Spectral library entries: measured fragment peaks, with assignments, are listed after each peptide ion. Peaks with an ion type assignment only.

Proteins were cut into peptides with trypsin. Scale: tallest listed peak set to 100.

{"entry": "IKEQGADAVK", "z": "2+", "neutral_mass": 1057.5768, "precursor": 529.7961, "moz": [84.045,84.081,86.097,101.072,101.108,129.102,130.086,147.113,225.159,242.186,246.181,286.141,317.218,371.230,432.248,464.742,473.253,560.303,671.337,688.360,799.394,813.414,817.404,912.472,945.500], "intensity": [1.4,13.8,16.2,1.5,1.3,100.0,11.7,27.8,1.1,10.3,4.2,3.3,6.0,4.8,1.1,4.2,30.6,7.3,5.6,5.5,8.7,3.0,32.9,1.5,2.4], "ann": ["imm. E-H2O","imm. K-NH3","imm. L/I","imm. Q","imm. K","y1-H2O","y1-NH3","y1","b2-NH3","b2","y2","int DAV","y3","b3","y4","y9-NH3 2+","y9 2+","y6","y7-NH3","y7","y8-H2O","b8","y8","b9","y9"]}
Certainty: 99%

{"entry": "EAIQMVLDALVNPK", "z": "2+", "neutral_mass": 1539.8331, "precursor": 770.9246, "moz": [129.102,130.086,147.112,173.092,201.087,244.166,296.161,300.156,314.171,358.209,424.219,555.260,573.270,641.396,756.430,869.509,882.434,1099.621,1210.646,1227.685], "intensity": [100.0,22.2,44.3,26.0,81.3,55.7,26.0,18.0,20.7,51.9,24.9,24.1,19.4,24.2,38.4,72.1,18.2,56.6,17.8,25.1], "ann": ["y1-H2O","y1-NH3","y1","a2","b2","y2","b3-H2O","int LDA","b3","y3","b4-H2O","b5-H2O","b5","y6","y7","y8","b8-H2O","y10","y11-NH3","y11"]}
Certainty: 99%

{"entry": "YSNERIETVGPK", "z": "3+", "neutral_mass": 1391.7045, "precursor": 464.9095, "moz": [102.055,129.102,130.086,136.076,147.113,155.081,223.108,244.166,301.187,400.252,450.267,501.296,571.810,606.318,606.819,615.327], "intensity": [3.3,25.2,6.9,100.0,15.1,5.3,9.5,7.0,8.1,3.1,3.6,5.5,27.8,4.3,5.2,77.7], "ann": ["imm. E","y1-H2O","y1-NH3","imm. Y","y1","int GP","a2","y2","y3","y4","y8 2+","y5","y10 2+","y11-H2O 2+","y11-NH3 2+","y11 2+"]}
Certainty: 99%

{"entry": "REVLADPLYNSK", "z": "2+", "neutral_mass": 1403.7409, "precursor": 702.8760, "moz": [129.102,130.086,136.075,147.112,157.133,185.127,201.122,216.133,229.117,234.144,278.113,330.175,331.160,348.186,391.212,488.247,494.224,511.251,569.338,667.342,684.365,693.872,694.361,721.386,781.416,866.511,894.501,1029.570,1057.563,1171.615,1258.636], "intensity": [40.9,12.0,30.3,23.3,7.2,5.7,3.6,6.0,2.9,22.3,4.6,3.6,7.3,22.8,10.4,3.8,4.0,14.4,4.3,5.0,100.0,9.7,20.3,49.9,4.7,5.0,29.0,8.1,16.7,7.0,3.1], "ann": ["y1-H2O","y1-NH3","imm. Y","y1","int LA-CO","int LA","int EV-CO","y2-H2O","int EV","y2","int YN","y3-H2O","y3-NH3","y3","b7 2+","int PLYN","y4-NH3","y4","b5","b6-NH3","b6","p-H2O 2+","p-NH3 2+","y6","b7","a8","b8","a9","b9","b10","b11"]}
Certainty: 99%